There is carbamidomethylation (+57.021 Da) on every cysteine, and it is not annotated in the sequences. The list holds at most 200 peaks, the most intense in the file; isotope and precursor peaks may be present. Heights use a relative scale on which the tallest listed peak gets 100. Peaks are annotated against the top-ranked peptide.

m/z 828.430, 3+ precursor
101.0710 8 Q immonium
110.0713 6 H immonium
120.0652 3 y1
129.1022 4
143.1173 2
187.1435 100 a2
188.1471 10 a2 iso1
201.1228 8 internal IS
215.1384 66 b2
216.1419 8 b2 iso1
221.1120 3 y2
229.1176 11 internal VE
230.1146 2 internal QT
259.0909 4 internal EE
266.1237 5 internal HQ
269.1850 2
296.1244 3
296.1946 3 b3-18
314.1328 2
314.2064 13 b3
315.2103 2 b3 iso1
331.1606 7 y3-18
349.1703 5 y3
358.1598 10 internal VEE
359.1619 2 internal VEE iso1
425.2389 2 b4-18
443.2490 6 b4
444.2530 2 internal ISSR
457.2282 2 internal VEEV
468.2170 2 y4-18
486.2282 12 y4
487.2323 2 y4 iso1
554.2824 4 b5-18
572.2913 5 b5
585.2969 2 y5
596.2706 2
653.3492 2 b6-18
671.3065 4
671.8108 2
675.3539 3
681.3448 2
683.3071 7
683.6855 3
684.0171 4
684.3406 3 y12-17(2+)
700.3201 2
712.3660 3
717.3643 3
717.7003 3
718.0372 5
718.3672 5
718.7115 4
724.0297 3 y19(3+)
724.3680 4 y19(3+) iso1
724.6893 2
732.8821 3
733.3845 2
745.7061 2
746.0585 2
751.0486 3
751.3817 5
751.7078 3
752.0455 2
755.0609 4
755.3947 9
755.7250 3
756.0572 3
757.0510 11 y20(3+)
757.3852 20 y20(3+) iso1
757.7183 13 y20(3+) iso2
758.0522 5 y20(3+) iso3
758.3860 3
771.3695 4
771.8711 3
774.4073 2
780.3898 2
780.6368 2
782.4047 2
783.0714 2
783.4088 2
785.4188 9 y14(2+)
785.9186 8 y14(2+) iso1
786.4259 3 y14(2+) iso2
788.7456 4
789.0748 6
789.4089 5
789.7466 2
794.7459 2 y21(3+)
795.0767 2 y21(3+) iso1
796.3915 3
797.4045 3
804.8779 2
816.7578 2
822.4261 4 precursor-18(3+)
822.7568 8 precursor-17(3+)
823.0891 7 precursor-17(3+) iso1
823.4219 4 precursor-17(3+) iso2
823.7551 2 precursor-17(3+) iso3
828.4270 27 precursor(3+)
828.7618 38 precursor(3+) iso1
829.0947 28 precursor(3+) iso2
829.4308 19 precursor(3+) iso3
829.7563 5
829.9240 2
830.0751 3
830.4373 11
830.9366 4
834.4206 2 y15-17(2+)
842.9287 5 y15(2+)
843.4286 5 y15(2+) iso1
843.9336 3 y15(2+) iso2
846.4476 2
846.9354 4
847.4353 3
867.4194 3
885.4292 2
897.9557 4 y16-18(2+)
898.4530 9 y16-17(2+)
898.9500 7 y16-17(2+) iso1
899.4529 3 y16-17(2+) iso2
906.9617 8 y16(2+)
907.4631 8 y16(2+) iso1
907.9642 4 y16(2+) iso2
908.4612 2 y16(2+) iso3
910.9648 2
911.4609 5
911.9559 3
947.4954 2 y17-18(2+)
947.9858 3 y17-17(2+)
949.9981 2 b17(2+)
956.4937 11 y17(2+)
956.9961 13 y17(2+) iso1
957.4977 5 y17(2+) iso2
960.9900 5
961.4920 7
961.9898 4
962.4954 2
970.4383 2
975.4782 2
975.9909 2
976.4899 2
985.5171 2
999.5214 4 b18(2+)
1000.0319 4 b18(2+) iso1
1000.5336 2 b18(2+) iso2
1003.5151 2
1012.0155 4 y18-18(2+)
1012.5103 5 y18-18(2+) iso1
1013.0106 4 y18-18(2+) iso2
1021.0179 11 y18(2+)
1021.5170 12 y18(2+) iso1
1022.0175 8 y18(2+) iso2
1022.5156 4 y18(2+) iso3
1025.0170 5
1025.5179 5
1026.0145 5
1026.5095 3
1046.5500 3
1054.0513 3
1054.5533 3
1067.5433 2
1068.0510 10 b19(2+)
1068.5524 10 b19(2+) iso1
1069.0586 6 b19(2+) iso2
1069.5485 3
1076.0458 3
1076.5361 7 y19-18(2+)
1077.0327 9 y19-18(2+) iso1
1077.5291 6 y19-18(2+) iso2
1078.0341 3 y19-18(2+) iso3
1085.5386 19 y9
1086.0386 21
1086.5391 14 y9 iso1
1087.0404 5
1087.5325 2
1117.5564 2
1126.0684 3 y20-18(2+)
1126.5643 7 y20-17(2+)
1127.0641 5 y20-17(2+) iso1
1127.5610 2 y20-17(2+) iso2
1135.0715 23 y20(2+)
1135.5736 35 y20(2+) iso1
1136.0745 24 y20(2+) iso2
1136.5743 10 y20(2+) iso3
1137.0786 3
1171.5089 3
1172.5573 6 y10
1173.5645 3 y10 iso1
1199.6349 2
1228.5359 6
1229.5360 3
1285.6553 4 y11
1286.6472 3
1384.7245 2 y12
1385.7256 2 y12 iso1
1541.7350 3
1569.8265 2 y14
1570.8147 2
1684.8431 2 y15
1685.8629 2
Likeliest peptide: TIVEEVQDGKVISSREQVHQTT
Match confidence: high, 99%
Modifications: none | Calculated monoisotopic mass: 2482.2663 Da | Matched intensity: 74% | Bonds covered: 17 of 21 | Source protein: Keratin, type I cytoskeletal 17 (KRT17, Q04695) | Protein positions: 410-431 | Organism: Homo sapiens | Measured neutral mass: 2482.268 Da

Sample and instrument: The sample analysed here came from Homo sapiens. Fragmentation = HCD.